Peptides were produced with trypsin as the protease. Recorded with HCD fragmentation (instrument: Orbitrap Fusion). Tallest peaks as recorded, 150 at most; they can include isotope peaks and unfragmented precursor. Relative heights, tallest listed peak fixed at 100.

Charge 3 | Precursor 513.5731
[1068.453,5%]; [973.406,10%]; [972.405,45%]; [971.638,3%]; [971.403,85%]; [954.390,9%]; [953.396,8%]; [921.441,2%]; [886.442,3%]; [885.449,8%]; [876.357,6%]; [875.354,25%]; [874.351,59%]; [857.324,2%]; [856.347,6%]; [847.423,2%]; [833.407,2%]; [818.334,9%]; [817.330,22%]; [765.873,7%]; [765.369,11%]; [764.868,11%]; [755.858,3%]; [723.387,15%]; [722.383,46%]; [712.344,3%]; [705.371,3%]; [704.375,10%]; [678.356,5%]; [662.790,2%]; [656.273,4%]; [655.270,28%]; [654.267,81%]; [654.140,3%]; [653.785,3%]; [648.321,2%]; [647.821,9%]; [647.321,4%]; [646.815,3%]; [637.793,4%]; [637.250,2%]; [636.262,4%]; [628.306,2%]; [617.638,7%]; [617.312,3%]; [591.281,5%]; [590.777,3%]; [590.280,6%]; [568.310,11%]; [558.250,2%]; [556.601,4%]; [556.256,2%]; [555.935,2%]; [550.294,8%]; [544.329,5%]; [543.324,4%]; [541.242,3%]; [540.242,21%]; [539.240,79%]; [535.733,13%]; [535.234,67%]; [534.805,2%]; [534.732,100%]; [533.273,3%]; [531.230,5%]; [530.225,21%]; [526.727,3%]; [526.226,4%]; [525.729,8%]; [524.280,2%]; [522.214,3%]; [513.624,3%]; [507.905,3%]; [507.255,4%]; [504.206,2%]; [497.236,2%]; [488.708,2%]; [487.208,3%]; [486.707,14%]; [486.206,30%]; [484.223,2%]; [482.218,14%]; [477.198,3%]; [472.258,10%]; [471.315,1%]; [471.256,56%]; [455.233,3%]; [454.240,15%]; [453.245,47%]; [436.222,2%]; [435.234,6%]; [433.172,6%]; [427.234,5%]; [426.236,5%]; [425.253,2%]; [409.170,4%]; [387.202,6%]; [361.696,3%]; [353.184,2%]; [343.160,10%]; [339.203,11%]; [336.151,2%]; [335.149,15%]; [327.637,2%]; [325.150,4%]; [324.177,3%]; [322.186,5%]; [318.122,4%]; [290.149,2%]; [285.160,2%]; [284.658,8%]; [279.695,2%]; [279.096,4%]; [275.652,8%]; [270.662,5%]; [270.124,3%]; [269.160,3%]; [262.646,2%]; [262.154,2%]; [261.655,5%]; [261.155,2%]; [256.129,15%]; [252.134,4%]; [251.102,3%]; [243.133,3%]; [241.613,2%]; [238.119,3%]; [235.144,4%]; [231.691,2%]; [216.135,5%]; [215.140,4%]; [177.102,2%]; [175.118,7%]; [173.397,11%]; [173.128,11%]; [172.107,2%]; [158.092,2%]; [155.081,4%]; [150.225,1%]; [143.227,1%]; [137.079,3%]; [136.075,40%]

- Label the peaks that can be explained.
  {"175.118": "y1 +R", "335.149": "y2 +C(cam)", "482.218": "y3 +F", "241.613": "y3(2+)", "539.240": "y4 +G", "270.124": "y4(2+)", "654.267": "y5 +D", "327.637": "y5(2+)", "817.330": "y6 +Y", "409.170": "y6(2+)", "874.351": "y7 +G", "971.403": "y8 +P", "486.206": "y8(2+)", "1068.453": "y9 +P", "534.732": "y9(2+)", "216.135": "b2 +KS", "471.256": "b5 +PGT", "568.310": "b6 +P", "284.658": "b6(2+)", "722.383": "b8 +PG", "361.696": "b8(2+)", "885.449": "b9 +Y", "158.092": "y1-NH3", "318.122": "y2-NH3", "522.214": "y4-NH3", "636.262": "y5-H2O", "856.347": "y7-H2O", "857.324": "y7-NH3", "953.396": "y8-H2O", "477.198": "y8-H2O(2+)", "525.729": "y9-H2O(2+)", "653.785": "y12-NH3(2+)", "353.184": "b4-NH3", "453.245": "b5-H2O", "550.294": "b6-H2O", "275.652": "b6-H2O(2+)", "324.177": "b7-H2O(2+)", "704.375": "b8-H2O", "155.081": "int PG", "238.119": "int PGT-H2O", "251.102": "int YD-CO", "252.134": "int PPG", "256.129": "int PGT", "279.096": "int YD", "343.160": "int SPGT", "433.172": "int PGYD", "507.255": "int PGTPPG", "530.225": "int PPGYD", "136.075": "imm(Y)", "137.079": "imm(Y) iso1", "285.160": "b6(2+) iso1", "336.151": "y2 iso1", "472.258": "b5 iso1", "486.707": "y8(2+) iso1", "487.208": "y8(2+) iso2", "526.226": "y9-H2O(2+) iso1", "526.727": "y9-H2O(2+) iso2", "531.230": "int PPGYD iso1", "535.234": "y9(2+) iso1", "535.733": "y9(2+) iso2", "540.242": "y4 iso1", "541.242": "y4 iso2", "655.270": "y5 iso1", "656.273": "y5 iso2", "723.387": "b8 iso1", "818.334": "y6 iso1", "875.354": "y7 iso1", "876.357": "y7 iso2", "972.405": "y8 iso1", "973.406": "y8 iso2"}

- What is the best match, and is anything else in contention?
  KSPGTPPGYDGFC(cam)R (99%)

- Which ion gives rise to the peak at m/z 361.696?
  m/z: 361.696 | Ion: b8(2+) | Description: the first 8 residues (KSPGTPPG), charge 2+

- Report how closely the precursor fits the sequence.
  Using the theoretical m/z of 513.5734, one obtains an error of -0.6 ppm.

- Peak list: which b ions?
  b2, b5, b6, b8 and b9.